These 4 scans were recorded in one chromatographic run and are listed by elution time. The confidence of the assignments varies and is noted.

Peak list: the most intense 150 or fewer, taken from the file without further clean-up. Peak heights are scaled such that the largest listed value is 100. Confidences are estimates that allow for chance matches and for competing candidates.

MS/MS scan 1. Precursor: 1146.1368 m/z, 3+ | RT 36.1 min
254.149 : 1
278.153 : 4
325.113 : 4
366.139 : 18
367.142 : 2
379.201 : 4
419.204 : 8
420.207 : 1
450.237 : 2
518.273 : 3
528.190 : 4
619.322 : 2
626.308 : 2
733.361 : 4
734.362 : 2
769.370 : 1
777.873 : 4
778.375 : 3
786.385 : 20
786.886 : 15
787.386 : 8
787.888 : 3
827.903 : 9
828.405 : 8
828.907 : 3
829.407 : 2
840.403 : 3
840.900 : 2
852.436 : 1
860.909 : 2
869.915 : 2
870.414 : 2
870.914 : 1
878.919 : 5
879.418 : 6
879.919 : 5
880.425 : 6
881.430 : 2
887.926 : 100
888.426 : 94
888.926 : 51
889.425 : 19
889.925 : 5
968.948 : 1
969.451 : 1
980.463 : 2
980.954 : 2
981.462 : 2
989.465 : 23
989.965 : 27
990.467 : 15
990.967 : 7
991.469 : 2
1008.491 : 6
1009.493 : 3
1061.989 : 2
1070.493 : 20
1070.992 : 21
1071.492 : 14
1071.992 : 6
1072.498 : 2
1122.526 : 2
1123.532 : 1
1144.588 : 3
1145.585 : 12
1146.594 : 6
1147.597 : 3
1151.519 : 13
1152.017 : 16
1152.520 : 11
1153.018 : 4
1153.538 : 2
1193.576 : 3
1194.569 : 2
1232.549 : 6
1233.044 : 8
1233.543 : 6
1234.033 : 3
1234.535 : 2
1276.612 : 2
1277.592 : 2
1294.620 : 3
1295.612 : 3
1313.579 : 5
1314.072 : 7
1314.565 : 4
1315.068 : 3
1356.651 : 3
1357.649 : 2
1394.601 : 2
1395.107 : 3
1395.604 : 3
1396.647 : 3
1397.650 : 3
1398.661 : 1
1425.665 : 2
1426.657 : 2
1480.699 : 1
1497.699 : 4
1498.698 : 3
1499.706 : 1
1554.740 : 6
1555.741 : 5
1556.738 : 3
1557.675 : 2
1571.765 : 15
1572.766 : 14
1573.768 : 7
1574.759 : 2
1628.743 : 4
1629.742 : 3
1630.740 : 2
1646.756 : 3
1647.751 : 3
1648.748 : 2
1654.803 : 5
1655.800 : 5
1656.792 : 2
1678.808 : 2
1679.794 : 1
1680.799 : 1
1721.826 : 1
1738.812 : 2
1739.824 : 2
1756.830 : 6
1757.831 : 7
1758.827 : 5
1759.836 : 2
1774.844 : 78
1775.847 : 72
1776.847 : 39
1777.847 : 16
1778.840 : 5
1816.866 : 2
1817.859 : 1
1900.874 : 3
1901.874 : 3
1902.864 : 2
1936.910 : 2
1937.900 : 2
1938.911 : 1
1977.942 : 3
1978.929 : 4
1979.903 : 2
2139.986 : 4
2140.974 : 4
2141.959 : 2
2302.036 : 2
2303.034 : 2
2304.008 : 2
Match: unidentified

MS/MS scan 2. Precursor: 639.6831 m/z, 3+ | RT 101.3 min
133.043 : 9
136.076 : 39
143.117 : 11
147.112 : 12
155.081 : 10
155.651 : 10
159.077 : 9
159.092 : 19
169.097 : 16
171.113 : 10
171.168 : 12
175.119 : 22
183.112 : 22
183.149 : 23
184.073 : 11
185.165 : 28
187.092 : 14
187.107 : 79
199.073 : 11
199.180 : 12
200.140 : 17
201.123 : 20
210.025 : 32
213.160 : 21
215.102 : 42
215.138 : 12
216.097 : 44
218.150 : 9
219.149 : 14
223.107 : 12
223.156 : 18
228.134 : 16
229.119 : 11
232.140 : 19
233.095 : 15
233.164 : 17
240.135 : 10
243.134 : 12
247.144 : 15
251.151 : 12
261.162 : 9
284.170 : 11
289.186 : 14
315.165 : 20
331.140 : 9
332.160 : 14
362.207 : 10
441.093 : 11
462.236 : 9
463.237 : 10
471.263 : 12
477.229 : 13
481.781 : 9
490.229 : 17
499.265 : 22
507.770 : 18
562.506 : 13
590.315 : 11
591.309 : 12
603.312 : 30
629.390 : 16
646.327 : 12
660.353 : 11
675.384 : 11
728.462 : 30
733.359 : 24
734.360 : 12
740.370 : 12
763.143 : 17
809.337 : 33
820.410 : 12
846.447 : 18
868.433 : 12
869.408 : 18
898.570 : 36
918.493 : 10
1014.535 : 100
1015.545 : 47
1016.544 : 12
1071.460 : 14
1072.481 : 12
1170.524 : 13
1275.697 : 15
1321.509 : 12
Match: no peptide assigned
A peptide near this m/z would explain some peaks: DVISQVFLPALSFSQHK (3+), giving y(1) 147.112, b(2) 215.102, y(2) 284.170, y(4) 499.265, y(5) 646.327, y(6) 733.359, y(7) 846.447, y(9) 1014.535

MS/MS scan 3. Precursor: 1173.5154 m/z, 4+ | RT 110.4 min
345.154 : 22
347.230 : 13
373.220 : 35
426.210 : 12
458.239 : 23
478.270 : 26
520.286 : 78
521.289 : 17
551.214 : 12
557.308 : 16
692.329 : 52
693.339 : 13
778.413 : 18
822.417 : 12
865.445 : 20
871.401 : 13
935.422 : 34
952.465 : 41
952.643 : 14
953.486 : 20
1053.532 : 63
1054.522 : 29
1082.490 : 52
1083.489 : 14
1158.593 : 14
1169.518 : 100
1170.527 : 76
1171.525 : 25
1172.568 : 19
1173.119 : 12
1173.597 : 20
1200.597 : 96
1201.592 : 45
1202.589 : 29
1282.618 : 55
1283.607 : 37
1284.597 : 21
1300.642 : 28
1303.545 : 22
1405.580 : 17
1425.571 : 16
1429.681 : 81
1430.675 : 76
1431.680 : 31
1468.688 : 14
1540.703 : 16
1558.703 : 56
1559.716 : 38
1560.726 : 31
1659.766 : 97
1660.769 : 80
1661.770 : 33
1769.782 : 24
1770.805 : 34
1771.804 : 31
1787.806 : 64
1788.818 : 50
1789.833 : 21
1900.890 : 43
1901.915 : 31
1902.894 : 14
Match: no confident match

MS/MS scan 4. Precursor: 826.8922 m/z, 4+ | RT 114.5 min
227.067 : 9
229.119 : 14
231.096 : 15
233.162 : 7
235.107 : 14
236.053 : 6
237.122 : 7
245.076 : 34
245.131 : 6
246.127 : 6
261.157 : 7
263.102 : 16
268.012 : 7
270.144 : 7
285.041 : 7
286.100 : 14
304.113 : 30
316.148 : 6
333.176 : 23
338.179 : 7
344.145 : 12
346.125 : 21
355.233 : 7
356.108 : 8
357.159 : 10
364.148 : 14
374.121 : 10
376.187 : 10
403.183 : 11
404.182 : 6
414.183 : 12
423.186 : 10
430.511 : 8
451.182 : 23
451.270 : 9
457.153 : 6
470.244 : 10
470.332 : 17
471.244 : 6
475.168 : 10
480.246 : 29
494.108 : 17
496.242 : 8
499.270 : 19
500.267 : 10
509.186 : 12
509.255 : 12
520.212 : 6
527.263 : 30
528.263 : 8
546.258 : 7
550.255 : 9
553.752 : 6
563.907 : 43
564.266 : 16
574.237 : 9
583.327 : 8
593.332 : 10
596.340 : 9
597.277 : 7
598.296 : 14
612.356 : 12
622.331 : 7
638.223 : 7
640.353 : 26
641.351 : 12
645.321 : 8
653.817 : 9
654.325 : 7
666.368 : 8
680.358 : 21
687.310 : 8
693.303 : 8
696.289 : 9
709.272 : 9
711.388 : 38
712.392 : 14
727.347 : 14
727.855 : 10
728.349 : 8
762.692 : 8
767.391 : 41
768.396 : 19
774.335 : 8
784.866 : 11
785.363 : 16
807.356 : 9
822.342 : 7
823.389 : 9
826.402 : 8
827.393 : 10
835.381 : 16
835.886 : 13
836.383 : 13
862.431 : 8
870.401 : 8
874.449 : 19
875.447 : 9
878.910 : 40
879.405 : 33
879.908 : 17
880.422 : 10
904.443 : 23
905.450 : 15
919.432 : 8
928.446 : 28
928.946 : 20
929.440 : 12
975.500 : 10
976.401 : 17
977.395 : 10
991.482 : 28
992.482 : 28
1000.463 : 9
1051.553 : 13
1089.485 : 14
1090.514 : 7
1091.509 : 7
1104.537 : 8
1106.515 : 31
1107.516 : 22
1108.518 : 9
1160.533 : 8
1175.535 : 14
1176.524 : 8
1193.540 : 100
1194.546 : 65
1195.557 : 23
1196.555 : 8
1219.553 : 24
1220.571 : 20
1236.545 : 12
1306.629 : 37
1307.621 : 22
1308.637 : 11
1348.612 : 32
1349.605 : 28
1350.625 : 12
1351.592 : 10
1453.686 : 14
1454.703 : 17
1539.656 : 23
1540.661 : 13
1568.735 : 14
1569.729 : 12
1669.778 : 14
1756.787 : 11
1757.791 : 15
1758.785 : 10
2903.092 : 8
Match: unidentified
A peptide near this m/z would explain some peaks: GPMAGILAYTEDEVVSTDFLSDSHSSIFDAK (4+), giving y(3) 333.176, b(4) 357.159, b(5) 414.183, y(4) 480.246, b(6) 527.263, y(5) 593.332, b(7) 640.353, y(6) 680.358, b(8) 711.388, y(7) 767.391, b(9) 874.449, b(10) 975.500, y(9) 991.482, b(11) 1104.537, y(10) 1106.515, y(11) 1193.540, y(12) 1306.629, b(13) 1348.612, y(15) 1669.778

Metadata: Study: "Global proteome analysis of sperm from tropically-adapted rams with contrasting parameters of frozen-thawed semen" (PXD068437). The sample analysed here came from Ovis aries. Recorded for this sample: strain: hair sheep. Proteolysis was carried out with trypsin. Instrument for these spectra: Q Exactive Plus.